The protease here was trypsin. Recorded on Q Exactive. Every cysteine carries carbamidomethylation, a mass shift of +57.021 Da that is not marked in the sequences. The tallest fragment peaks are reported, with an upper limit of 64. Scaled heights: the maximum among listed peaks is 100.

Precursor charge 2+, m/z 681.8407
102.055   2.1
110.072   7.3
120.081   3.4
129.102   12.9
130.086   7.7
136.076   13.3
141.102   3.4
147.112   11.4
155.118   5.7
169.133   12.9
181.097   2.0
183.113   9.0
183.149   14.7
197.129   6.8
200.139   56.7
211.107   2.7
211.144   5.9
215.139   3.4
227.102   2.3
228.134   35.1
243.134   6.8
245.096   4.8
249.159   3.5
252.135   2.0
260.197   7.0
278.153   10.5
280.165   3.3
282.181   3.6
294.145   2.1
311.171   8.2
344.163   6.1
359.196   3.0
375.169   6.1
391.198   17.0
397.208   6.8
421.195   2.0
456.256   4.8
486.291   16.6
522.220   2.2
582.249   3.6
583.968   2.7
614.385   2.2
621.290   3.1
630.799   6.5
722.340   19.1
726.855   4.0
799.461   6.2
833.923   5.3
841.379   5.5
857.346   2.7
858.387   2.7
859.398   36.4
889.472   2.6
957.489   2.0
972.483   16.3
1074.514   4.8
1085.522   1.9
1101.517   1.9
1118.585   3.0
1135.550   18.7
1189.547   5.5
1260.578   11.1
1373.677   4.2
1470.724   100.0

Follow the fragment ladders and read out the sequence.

In neutral form, the 2+ precursor at m/z 681.8407 has a mass of 1361.667 Da.

y series, C-terminal end first, starting from the mass of water plus a proton (19.018):
y1 147.112: +128.094 = K
y2 278.153: +131.041 = M
y4 522.220: +244.067 = maybe D + E; order not shown
y5 621.290: +99.070 = V
y6 722.340: +101.050 = T
y7 859.398: +137.058 = H
y8 972.483: +113.085 = L/I
y9 1135.550: +163.067 = Y
Mass difference, last y ion to MH+: 227.12 = maybe A + R, or L/I + N, or Q + V; order not shown

b ions, from the N-terminus, starting at a proton (1.007):
b2 228.134: +227.127 = maybe A + R, or L/I + N, or Q + V; order not shown
b3 391.198: +163.064 = Y
b 1085.522: +694.324 = a gap (residues unknown)
Mass difference, last b ion to MH+ minus H2O: 259.14 = maybe K + M; order not shown

Sequence with mass gaps: {227.127}YLHTV{244.067}MK. Leu and Ile weigh the same, so both are written L.

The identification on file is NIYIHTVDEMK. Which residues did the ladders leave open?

NI weighs 227.127, for the gap of 227.127.
DE weighs 244.070, for the gap of 244.067.
Calculated mass 1361.665 Da; observed 1361.667 Da.

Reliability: 99%
Ions assigned: Imm-E 102.055, Imm-H 110.072, y1-H2O 129.102, y1-NH3 130.086, Imm-Y 136.076, y1 147.112, a2 200.139, b2-NH3 211.107, b2 228.134, y2 278.153, b3 391.198, y7-H2O²⁺ 421.195, y4 522.220, y5 621.290, y6 722.340, y7-H2O 841.379, y7 859.398, y8 972.483, b9 1085.522, y9 1135.550